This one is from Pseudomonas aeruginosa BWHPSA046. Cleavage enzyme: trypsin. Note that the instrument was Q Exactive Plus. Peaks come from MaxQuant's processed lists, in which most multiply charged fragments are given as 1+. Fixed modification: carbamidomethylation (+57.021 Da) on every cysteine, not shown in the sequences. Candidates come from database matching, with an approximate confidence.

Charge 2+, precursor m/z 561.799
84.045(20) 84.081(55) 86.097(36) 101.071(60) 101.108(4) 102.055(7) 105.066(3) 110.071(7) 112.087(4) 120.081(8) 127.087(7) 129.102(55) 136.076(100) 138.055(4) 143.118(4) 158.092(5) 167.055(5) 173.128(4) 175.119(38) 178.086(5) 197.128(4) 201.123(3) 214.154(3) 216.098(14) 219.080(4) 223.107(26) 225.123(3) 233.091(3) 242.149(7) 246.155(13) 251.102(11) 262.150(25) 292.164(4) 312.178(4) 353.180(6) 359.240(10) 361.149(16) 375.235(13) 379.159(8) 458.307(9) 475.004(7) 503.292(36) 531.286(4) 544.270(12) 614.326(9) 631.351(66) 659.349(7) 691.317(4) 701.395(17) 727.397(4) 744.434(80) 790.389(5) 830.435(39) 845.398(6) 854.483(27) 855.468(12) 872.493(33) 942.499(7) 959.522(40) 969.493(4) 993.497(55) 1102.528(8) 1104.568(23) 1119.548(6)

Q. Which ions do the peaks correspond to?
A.
y1: 175.119
y2: 262.150
y3: 375.235
y4: 503.292
y5: 631.351
y6: 744.434
y7: 872.493
y8: 959.522
b2: 251.102
b3: 379.159
y1-NH3: 158.092
y5-NH3: 614.326
y7-H2O: 854.483
y7-NH3: 855.468
y8-NH3: 942.499
b2-H2O: 233.091
b3-H2O: 361.149
a2: 223.107
int. LS-CO: 173.128
int. LS: 201.123
int. QL-CO: 214.154
int. SQ: 216.098
int. QL: 242.149
imm Q-NH3: 84.045
imm L/I: 86.097
imm Q: 101.071
imm R-NH3: 112.087
imm Y: 136.076

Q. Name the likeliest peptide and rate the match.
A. YSQLQQLSR (99%)